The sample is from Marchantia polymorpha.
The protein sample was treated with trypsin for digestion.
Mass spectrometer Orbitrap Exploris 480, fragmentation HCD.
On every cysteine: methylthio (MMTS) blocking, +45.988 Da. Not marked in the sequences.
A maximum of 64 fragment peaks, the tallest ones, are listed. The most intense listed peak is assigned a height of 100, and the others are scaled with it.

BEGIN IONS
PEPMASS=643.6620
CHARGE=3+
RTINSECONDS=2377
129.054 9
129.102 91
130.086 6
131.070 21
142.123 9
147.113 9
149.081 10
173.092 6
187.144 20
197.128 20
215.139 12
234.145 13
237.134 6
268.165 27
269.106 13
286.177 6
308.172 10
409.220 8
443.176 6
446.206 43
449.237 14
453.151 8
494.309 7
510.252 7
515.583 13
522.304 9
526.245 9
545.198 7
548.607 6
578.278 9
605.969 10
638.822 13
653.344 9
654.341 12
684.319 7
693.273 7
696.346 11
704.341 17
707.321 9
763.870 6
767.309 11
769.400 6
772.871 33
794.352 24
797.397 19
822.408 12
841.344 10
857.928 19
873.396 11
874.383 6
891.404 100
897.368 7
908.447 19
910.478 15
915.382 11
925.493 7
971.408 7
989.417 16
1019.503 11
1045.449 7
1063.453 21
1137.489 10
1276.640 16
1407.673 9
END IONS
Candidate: ITAVHMSGLKPSEESQSK
P(correct): 99%
Next best: -
Mods: none
Calculated monoisotopic mass: 1927.9673 Da
Precursor mass error: -1.6 ppm
Share of listed intensity explained: 76%
Bond coverage: 15 of 17
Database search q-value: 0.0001
Taxon: Marchantia polymorpha
Precursor neutral mass: 1927.964 Da
Ions assigned:
129.102	y1-H2O+
130.086	y1-NH3+
147.113	y1+
173.092	y3-NH3++
187.144	a2+
197.128	b2-H2O+
215.139	b2+
234.145	y2+
237.134	internal VH
268.165	b3-H2O+
269.106	internal HM
286.177	b3+
308.172	internal AVH
409.220	internal TAVH
443.176	internal PSEE
446.206	y8++
449.237	y4+
494.309	a5+
510.252	y9++
522.304	b5+
548.607	y15+++
578.278	y5+
605.969	y17+++
638.822	y12++
653.344	b6+
704.341	y13++
707.321	y6+
763.870	y14-H2O++
769.400	a8+
772.871	y14++
794.352	y7+
797.397	b8+
822.408	y15++
857.928	y16++
873.396	y8-H2O+
874.383	y8-NH3+
891.404	y8+
908.447	y17++
910.478	b9+
1019.503	y9+
1276.640	y12+
1407.673	y13+